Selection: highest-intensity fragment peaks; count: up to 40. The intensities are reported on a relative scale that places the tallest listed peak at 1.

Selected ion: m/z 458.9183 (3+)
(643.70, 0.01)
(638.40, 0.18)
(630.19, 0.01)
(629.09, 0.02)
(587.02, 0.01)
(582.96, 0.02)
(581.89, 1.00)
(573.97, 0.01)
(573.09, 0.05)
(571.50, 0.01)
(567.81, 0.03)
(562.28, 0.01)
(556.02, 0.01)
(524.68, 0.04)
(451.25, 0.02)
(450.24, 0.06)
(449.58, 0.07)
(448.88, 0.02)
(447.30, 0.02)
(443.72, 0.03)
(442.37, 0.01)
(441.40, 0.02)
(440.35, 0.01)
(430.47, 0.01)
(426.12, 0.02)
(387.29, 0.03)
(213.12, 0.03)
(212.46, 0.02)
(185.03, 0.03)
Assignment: VLNNSGAVKESTR
Estimated confidence: fairly confident, 90%
Elemental formula: C56H99N19O21; Calculated monoisotopic mass: 1373.7263 Da; Bond coverage: 3 of 12; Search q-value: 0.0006; From protein: LacI family transcriptional regulator (C8U37_11025, A0A2T5IJV6); Organism: Trichococcus patagoniensis
Interpreted peaks: 581.89 = y11++ | 638.40 = y12++ | 524.68 = y10++ | 213.12 = b2 | 185.03 = a2

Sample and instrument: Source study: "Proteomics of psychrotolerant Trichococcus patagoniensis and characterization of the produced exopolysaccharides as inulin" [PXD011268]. Source organism: Trichococcus patagoniensis. Experimental condition: strain: DSM 18806T; material: cells; treatment: growth at 0 °C; extract: French press lysate, in-gel tryptic digest; fraction: gel slice c. The digest was prepared with trypsin. The instrument was LTQ Orbitrap, and the fragmentation method was CID. Fragment tolerance: 0.5 m/z.